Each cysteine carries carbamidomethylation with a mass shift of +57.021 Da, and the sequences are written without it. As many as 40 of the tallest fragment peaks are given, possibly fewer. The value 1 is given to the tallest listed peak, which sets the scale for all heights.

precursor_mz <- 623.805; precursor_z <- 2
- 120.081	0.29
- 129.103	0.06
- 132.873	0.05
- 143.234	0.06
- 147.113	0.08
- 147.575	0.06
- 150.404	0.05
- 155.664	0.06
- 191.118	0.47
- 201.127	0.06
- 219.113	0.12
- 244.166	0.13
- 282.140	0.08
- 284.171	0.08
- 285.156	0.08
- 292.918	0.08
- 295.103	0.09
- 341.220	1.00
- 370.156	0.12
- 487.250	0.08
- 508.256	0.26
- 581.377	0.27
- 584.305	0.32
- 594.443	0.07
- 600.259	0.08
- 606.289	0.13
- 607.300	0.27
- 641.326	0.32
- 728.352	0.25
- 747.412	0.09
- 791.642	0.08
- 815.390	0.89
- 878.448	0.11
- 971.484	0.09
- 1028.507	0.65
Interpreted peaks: y1 = 147.113 | y4 = 487.250 | y5 = 584.305 | y6 = 641.326 | y7 = 728.352 | y8 = 815.390 | y10 = 971.484 | y11 = 1028.507 | b2 = 219.113 | b7 = 606.289 | y1-H2O = 129.103 | a2 = 191.118 | imm. F = 120.081
First choice: AFGGVSSGPPENK
Reliability: almost certain, 99%
Calculated mass: 1245.5990 Da | Bond coverage: 8 of 12 | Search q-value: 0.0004 | Source protein: Very long-chain specific acyl-CoA dehydrogenase, mitochondrial (LOC113500974, A0A7E5WBC8) | Location: 268-280 | Protein's organism: Trichoplusia ni | Order taken from the database: A1-F2, G4-V5, P10-N12

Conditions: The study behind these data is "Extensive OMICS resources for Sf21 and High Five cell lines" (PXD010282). Species listed for the study: Spodoptera frugiperda and Trichoplusia ni. Recorded for this sample: strain: High Five; material: cells; extract: tryptic peptides, high pH reversed-phase prefractionated; method: MaxQuant Andromeda peak list, HCD FTMS. The enzyme used for digestion was trypsin. The peak lists were processed by MaxQuant, which moves fragments of known charge to their 1+ m/z.